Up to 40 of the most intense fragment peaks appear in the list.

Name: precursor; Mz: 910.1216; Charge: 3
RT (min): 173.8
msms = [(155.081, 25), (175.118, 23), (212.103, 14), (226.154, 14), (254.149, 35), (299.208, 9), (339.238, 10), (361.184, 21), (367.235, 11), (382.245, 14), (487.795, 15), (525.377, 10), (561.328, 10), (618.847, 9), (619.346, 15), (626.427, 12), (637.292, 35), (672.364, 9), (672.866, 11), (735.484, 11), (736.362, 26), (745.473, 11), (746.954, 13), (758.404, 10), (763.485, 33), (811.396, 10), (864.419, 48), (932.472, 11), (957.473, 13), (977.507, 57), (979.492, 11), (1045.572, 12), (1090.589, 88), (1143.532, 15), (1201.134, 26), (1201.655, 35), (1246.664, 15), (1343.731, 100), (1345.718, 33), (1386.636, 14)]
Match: KTQTFSTYADNQPGVLIQVFEGER
Confidence: very likely, 90%
Mods: none
Chemical formula: C121H186N32O40
Calculated monoisotopic mass: 2727.3504 Da
Explained intensity: 60%
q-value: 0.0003
Neutral mass: 2727.343 Da
Residues whose order the peaks leave open: K1-Y8, A9-D10, N11-Q12, G14-V15, F20-E21, G22-E23
What each peak is: 155.081 (internal-PG) | 175.118 (y1+) | 254.149 (internal-PGV) | 361.184 (y3+) | 367.235 (internal-PGVL) | 637.292 (y5+) | 672.364 (y12++) | 672.866 (y12++ iso1) | 736.362 (y6+) | 864.419 (y7+) | 957.473 (b8+) | 977.507 (y8+) | 1090.589 (y9+) | 1143.532 (b10+) | 1246.664 (y11+) | 1343.731 (y12+)

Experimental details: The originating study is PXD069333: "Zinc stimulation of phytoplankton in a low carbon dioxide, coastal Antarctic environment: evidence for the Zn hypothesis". Shipboard incubation experiments with natural coastal Antarctic phytoplankton communities tested whether zinc, iron and vitamin B12 limit growth. Seawater was amended with iron, zinc, B12, combinations, or the iron chelator desferrioxamine B, and the biomass was analysed by metaproteomics to detect zinc and iron stress proteins. Cleavage enzyme: trypsin. These spectra were measured on Orbitrap Fusion.